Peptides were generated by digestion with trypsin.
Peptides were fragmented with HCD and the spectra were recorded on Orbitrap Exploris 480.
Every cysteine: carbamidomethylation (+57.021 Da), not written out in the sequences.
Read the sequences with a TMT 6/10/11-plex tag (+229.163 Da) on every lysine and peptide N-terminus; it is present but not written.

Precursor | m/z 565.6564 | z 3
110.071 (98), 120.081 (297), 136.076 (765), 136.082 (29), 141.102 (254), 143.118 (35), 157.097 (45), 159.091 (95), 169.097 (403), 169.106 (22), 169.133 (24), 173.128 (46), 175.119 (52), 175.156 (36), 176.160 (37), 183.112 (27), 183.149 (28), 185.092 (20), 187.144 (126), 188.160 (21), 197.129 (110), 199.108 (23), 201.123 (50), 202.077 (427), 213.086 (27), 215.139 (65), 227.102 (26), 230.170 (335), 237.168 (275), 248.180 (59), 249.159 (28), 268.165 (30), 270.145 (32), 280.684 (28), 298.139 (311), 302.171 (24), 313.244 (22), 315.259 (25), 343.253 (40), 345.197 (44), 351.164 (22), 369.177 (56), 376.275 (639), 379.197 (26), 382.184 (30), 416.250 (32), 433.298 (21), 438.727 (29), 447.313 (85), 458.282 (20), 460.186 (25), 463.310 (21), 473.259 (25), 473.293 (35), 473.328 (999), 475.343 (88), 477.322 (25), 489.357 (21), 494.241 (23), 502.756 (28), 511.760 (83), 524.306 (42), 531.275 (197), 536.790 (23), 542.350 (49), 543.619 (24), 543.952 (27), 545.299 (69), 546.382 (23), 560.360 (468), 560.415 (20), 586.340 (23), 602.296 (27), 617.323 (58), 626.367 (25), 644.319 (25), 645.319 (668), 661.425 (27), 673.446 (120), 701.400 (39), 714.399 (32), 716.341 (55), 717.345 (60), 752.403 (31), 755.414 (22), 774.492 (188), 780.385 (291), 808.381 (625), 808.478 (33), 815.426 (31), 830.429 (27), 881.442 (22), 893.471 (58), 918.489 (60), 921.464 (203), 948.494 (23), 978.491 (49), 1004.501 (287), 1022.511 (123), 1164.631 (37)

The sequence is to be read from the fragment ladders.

The 3+ precursor at m/z 565.6564 corresponds to a neutral mass of 1693.947 Da.

From a start of water plus a proton (19.018), the y ions read from the C-terminal end:
y1 376.275: +357.257 = K(+229.16)
y2 473.328: +97.053 = P
y3 560.360: +87.032 = S
y4 673.446: +113.086 = L/I
y5 774.492: +101.046 = T
Going from the last y ion to the whole peptide (MH+): 920.46 = an open gap

b series, read from the N-terminus, beginning at a proton (1.007):
b1 416.250: +415.243 = W with the terminal +229.16
b2 531.275: +115.025 = D
b3 645.319: +114.044 = N
b4 808.381: +163.062 = Y
b5 921.464: +113.083 = L/I
b6 1022.511: +101.047 = T

Spectrum assigned to WDNYLTISPK (calc. 1693.945 Da). The mass differences alone cannot distinguish L from I.

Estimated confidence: confident, 99%
Peak identities: 376.28: y1 +K, 473.33: y2 +P, 237.17: y2^2, 560.36: y3 +S, 280.68: y3^2, 673.45: y4 +I, 774.49: y5 +T, 416.25: b1 +W, 531.28: b2 +D, 645.32: b3 +N, 808.38: b4 +Y, 921.46: b5 +L, 1022.51: b6 +T, 542.35: y3-18, 1004.50: b6-18, 617.32: a3, 780.39: a4, 893.47: a5, 157.10: SP-28 internal, 173.13: IS-28 internal, 183.11: IS-18 internal, 185.09: SP internal, 187.14: LT-28 internal, 197.13: LT-18 internal, 201.12: IS internal, 215.14: LT internal, 302.17: TIS internal, 136.08: Imm-Y, 159.09: Imm-W, 230.17: intact tag